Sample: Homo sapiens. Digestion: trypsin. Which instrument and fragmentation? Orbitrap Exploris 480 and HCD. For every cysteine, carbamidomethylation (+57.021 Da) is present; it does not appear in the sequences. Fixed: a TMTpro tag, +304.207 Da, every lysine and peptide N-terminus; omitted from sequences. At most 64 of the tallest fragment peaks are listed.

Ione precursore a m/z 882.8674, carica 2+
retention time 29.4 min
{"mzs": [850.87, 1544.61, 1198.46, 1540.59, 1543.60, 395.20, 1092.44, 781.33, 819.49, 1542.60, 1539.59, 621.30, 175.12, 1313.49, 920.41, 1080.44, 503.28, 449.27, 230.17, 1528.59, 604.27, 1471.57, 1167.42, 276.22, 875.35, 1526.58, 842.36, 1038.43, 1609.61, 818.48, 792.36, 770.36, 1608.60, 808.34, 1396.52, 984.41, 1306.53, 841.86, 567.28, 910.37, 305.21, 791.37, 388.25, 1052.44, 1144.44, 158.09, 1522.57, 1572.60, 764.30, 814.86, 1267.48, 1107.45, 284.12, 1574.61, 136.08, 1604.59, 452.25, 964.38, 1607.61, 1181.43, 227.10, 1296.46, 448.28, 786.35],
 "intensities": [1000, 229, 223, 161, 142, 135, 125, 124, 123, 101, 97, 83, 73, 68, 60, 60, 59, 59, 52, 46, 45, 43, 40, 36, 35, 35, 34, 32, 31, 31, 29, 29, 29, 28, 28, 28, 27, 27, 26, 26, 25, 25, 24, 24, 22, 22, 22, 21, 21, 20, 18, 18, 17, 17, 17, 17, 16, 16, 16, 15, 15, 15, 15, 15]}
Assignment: M[+15.9949]DCQECPEGYR
Probability correct: 0.99
Could also be: -
Modified residues: oxidation on M1; Precursor mass error: -2.0 ppm; Share of listed intensity explained: 56%; Cleavages seen: 8 of 10; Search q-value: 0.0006; Taxon: Homo sapiens; Order not shown by the fragments: P7-E8, G9-Y10
Labelled peaks: {"y1": 175.12, "y3": 395.20, "y5": 621.30, "y6": 781.33, "y7": 910.37, "y8": 1038.43, "y9": 1198.46, "y10": 1313.49, "b1": 452.25, "b2": 567.28, "b5": 984.41, "b6": 1144.44, "y1-NH3": 158.09, "y5-NH3": 604.27, "y6-NH3": 764.30, "y9-NH3": 1181.43, "y10-NH3": 1296.46, "b2-CH4SO": 503.28, "b4-CH4SO": 791.37, "b5-CH4SO": 920.41, "b6-CH4SO": 1080.44, "b8-CH4SO": 1306.53, "b10-H2O": 1572.60, "prec-CH4SO 2+": 850.87, "int PEG": 284.12, "Imm-Y": 136.08, "cleaved tag": 305.21}